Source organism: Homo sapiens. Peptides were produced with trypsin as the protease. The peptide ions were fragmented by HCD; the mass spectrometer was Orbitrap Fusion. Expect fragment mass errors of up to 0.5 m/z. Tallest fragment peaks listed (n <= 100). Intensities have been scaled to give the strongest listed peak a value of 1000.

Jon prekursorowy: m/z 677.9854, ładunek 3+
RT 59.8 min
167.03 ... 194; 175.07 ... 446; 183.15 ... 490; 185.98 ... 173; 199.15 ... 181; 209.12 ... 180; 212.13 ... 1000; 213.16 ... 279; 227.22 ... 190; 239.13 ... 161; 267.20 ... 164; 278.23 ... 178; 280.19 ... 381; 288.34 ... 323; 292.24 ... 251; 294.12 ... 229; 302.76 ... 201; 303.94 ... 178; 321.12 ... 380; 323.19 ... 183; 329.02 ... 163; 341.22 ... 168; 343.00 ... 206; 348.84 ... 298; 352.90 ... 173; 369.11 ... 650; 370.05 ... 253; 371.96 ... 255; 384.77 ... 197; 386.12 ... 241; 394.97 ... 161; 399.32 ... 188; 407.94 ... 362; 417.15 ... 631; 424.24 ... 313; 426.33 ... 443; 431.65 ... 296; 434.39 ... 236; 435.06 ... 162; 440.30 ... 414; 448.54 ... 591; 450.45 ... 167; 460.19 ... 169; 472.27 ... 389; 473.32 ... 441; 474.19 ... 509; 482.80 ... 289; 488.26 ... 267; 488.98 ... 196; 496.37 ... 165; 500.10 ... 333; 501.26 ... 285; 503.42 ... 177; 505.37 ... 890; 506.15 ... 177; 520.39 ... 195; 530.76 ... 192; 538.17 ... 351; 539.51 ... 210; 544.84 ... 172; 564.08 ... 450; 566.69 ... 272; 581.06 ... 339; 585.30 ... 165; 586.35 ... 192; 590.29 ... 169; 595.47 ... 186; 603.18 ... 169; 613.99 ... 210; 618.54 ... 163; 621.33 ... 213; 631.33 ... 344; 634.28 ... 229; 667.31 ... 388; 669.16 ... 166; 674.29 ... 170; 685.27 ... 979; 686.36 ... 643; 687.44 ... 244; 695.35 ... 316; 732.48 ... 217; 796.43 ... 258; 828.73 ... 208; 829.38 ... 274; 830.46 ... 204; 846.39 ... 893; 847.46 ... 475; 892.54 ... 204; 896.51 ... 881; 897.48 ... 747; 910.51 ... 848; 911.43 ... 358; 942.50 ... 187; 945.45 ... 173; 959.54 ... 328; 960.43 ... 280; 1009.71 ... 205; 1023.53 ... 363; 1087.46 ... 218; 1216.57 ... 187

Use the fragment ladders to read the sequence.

The precursor appears at m/z 677.9854 with charge 3+; its neutral mass is 2030.934 Da.

y series | from C-terminus | start H2O + H+ (19.018):
y1 175.07: +156.05 = R
y2 288.34: +113.27 = L/I
y3 417.15: +128.81 = E
y4 564.08: +146.93 = possibly F, or M(+15.99)
y5 695.35: +131.27 = M
y6 796.43: +101.08 = T
y7 910.51: +114.08 = N
y8 1023.53: +113.02 = L/I
The gap from the last y ion to the whole peptide (MH+) is 1008.41, which corresponds to a stretch of undetermined residues

b series, reading in from the N-terminus, initial value a proton (1.007):
b(n) 185.98: +184.97 = a mass that would fit A + N, or G + K/Q
b(n) 323.19: +137.21 = H
b(n) 424.24: +101.05 = T
b(n) 538.17: +113.93 = N
b(n) 685.27: +147.10 = possibly F, or M(+15.99)
b(n) 896.51: +211.24 = a mass that would fit N + P

The complement of y 1023.53 lies 112.91 from b 896.51: L/I

Partial sequence: [gap 184.97]HTN[gap 147.10][gap 211.24]LLNTM[gap 146.93]ELR. Read L as L or I.

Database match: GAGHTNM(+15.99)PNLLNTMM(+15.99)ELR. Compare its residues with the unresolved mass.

184.97 Da is GAG, whose residues add up to 185.080.
147.10 Da is M(+15.99), whose residues add up to 147.035.
211.24 Da is PN, whose residues add up to 211.096.
146.93 Da is M(+15.99), whose residues add up to 147.035.
Calculated mass 2030.934 Da; observed 2030.934 Da.

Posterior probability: 90%
Competing matches: GAGHTNM(+15.99)PNLLNTM(+15.99)MELR (10%)
Fragment ions, assuming the first: 685.27 b7; 505.37 b10++; 896.51 b9; 910.51 y7; 417.15 y3; 448.54 b9++; 564.08 y4; 175.07 y1; 1023.53 y8; 911.43 y7 13C; 538.17 b6; 288.34 y2; 695.35 y5; 424.24 b5; 796.43 y6; 323.19 b4; 185.98 b3; 674.29 y11++; 496.37 b10-H2O++